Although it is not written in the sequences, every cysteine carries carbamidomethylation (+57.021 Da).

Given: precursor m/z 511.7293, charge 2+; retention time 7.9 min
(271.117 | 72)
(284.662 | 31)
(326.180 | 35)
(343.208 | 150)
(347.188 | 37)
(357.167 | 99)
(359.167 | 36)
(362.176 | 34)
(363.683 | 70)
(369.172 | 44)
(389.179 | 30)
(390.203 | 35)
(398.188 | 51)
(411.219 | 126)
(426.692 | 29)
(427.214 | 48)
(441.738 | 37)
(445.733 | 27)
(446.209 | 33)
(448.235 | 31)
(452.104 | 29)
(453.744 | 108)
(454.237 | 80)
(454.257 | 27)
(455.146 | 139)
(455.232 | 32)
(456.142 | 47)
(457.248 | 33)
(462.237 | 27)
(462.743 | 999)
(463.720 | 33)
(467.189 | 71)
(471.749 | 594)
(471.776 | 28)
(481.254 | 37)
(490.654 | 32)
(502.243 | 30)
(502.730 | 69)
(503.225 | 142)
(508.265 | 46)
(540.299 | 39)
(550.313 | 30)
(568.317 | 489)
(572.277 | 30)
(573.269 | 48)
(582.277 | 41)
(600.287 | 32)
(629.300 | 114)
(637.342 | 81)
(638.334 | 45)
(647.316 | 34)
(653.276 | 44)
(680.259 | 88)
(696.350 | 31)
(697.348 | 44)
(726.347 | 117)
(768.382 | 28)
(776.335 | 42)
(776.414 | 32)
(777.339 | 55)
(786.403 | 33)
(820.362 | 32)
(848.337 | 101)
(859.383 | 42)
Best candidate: MRS[+79.9663]PQPAR
Probability: 0.98
Other contenders: nothing close
Modified residues: phosphorylation on S3
Calculated monoisotopic mass: 1021.4529 Da
Bonds covered: 4 of 7
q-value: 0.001
Protein: Isoform 2 of Synaptopodin (SYNPO, Q8N3V7-2)
Residues: 802-809
Species: Homo sapiens
Precursor neutral mass: 1021.444 Da
Order taken from the database: R2-S3, P4-Q5, P6-A7
Fragment assignments:
343.208 → y3
568.317 → y5
284.662 → y5++
446.209 → y7++
455.146 → b3
680.259 → b5
848.337 → b7
326.180 → y3-NH3
454.237 → y4-NH3
637.342 → y6-H3PO4
271.117 → b2-NH3
357.167 → b3-H3PO4
582.277 → b5-H3PO4
462.743 → precursor-H3PO4++
502.730 → precursor-H2O++
503.225 → precursor-NH3++

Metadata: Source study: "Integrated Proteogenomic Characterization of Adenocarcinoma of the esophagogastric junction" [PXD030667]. The analysed material came from Homo sapiens. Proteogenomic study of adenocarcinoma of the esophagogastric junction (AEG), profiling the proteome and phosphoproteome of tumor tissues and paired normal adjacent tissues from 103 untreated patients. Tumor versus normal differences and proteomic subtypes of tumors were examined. The digesting enzyme was trypsin. Mass spectrometer used: autoflex.